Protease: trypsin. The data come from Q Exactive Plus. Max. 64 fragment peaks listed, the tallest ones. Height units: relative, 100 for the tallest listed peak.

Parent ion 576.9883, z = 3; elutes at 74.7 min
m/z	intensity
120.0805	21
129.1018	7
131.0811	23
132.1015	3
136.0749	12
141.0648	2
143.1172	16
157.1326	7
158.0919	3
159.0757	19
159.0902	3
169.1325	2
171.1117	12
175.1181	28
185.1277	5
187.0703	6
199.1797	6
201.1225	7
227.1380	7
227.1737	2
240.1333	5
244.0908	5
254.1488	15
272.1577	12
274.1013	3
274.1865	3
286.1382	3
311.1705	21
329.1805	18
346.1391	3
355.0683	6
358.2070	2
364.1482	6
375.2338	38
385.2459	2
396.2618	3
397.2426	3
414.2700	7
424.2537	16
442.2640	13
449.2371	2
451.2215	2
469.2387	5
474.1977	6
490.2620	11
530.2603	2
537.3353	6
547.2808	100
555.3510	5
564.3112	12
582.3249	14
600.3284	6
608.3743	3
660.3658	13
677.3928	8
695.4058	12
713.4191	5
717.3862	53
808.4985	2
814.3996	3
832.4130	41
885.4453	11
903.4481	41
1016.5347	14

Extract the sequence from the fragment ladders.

Precursor m/z 576.9883 at 3+ works out to 1727.943 Da neutral mass.

y series, reading in from the C-terminus, initial value water plus a proton (19.018):
y1 175.1181: +156.1003 = R
y2 274.1865: +99.0684 = V
y3 375.2338: +101.0473 = T
y4 490.2620: +115.0282 = D
y5 547.2808: +57.0188 = G
y6 660.3658: +113.0850 = L/I
y7 717.3862: +57.0204 = G
y8 832.4130: +115.0268 = D
y9 903.4481: +71.0351 = A
y10 1016.5347: +113.0866 = L/I
Step from the final y ion to the whole peptide (MH+): 712.42 = an unread stretch

For the b series, read from the N-terminus and start from a proton (1.007):
b2 159.0757: +158.0684 = tentatively A + S, or G + T, order unknown
b3 272.1577: +113.0820 = L/I
b4 329.1805: +57.0228 = G
b5 442.2640: +113.0835 = L/I
b7 600.3284: +158.0644 = tentatively A + S, or G + T, order unknown
b8 713.4191: +113.0907 = L/I

From these steps alone: <gap 158.0684>LGL<gap 158.0644>LLADGLGDTVR. Any L could be I.

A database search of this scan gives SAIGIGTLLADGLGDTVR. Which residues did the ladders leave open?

Gap 158.0684 -> SA (158.069)
Gap 158.0644 -> GT (158.069)
Calculated mass 1727.942 Da; observed 1727.943 Da.

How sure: 99%
Assignments:
131.0811: a2
141.0648: b2-H2O
143.1172: int. IG-CO
157.1326: int. AI-CO
158.0919: y1-NH3
159.0757: b2
171.1117: int. IG
175.1181: y1
185.1277: int. AI
187.0703: int. AD
199.1797: int. LL-CO
201.1225: int. TV
227.1737: int. LL
244.0908: int. ADG
254.1488: b3-H2O
272.1577: b3
274.1013: int. GDT
274.1865: y2
286.1382: int. DGL
311.1705: b4-H2O
329.1805: b4
358.2070: y3-NH3
375.2338: y3
385.2459: int. IGTL
414.2700: a5
424.2537: b5-H2O
442.2640: b5
490.2620: y4
530.2603: y5-NH3
547.2808: y5
582.3249: b7-H2O
600.3284: b7
660.3658: y6
695.4058: b8-H2O
713.4191: b8
717.3862: y7
814.3996: y8-H2O
832.4130: y8
885.4453: y9-H2O
903.4481: y9
1016.5347: y10